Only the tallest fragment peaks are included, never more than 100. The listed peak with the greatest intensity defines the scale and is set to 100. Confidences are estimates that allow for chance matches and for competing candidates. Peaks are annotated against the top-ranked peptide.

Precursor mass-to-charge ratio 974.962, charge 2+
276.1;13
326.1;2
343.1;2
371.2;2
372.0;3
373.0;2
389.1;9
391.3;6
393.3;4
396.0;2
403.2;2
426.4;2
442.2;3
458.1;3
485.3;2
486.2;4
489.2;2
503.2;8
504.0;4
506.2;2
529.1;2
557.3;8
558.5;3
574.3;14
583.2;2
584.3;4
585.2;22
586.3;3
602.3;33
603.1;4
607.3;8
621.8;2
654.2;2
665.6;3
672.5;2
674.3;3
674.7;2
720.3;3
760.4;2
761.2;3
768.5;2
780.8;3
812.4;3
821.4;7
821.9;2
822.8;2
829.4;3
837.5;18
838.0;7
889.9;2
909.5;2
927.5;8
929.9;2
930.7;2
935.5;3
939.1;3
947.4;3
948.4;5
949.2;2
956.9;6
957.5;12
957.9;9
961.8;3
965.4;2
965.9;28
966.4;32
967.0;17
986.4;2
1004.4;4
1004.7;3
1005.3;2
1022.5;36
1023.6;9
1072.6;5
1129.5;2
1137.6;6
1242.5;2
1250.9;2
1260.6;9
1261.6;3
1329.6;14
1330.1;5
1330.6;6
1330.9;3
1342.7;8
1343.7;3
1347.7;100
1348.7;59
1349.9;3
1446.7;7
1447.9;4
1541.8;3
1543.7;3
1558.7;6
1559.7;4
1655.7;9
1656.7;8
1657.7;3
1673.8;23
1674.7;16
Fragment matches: no assignments
Top candidate: no peptide assigned

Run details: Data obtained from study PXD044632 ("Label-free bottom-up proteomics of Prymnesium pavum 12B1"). The biological source of the sample is Prymnesium parvum. Sample details: strain: 12B1; material: lyophilized cell pellet; extract: tryptic peptides (urea/SDS lysate). The digestion used trypsin. Mass spectrometer Orbitrap Fusion, fragmentation CID. Expect fragment mass errors of up to 0.5 m/z.